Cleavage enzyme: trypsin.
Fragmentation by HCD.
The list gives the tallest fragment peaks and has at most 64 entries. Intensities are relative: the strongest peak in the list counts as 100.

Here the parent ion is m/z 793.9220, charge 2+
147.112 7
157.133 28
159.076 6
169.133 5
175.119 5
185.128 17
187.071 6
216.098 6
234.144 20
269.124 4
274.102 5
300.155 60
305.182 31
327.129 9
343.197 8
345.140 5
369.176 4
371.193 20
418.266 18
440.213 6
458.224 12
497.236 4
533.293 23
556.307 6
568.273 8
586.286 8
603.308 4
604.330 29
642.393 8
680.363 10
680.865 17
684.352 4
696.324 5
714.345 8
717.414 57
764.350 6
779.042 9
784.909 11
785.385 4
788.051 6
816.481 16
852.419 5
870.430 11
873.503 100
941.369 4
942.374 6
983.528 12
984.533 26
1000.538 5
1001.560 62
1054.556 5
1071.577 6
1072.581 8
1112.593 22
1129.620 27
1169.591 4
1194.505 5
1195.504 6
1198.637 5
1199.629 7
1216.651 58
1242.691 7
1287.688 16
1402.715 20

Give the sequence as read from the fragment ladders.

The precursor at m/z 793.9220, charge 2+, has a neutral mass of 1585.829 Da.

Starting from water plus a proton (19.018), the y series reads from the C-terminus:
y1 147.112: +128.094 = K
y2 234.144: +87.032 = S
y3 305.182: +71.038 = A
y4 418.266: +113.084 = L/I
y5 533.293: +115.027 = D
y6 604.330: +71.037 = A
y7 717.414: +113.084 = L/I
y8 816.481: +99.067 = V
y9 873.503: +57.022 = G
y10 1001.560: +128.057 = Q
y11 1129.620: +128.060 = Q
y12 1216.651: +87.031 = S
y13 1287.688: +71.037 = A
y14 1402.715: +115.027 = D
How far from the last y ion to MH+? 184.12 = possibly A + L/I

Start at 1.007 (a proton) and follow the b series from the N-terminus:
b2 185.128: +184.121 = possibly A + L/I
b3 300.155: +115.027 = D
b4 371.193: +71.038 = A
b5 458.224: +87.031 = S
b6 586.286: +128.062 = Q
b7 714.345: +128.059 = Q
b(n) 870.430: +156.085 = possibly R, or G + V
b(n) 1054.556: +184.126 = possibly A + L/I

From these steps alone: [184.121 Da]DASQQGVLADLASK. Read L as L or I.

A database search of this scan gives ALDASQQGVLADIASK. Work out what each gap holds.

Gap 184.121 -> AL (184.121)
The whole peptide comes to 1585.831 Da, against 1585.829 measured.

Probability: 0.99
Marked peaks:
- 873.503: y9
- 1001.560: y10
- 300.155: b3
- 1216.651: y12
- 717.414: y7
- 305.182: y3
- 604.330: y6
- 157.133: a2
- 1129.620: y11
- 984.533: y10-NH3
- 533.293: y5
- 1112.593: y11-NH3
- 371.193: b4
- 1402.715: y14
- 234.144: y2
- 418.266: y4
- 185.128: b2
- 1287.688: y13
- 816.481: y8
- 458.224: b5
- 870.430: b9
- 784.909: precursor-H2O++
- 568.273: b6-H2O
- 586.286: b6
- 714.345: b7
- 343.197: a4
- 147.112: y1
- 1199.629: y12-NH3
- 159.076: int(AS)
- 440.213: b5-H2O
- 187.071: int(DA)
- 216.098: int(SQ)
- 556.307: y11-H2O++
- 852.419: b9-H2O
- 274.102: int(DAS)
- 1054.556: b11
- 1198.637: y12-H2O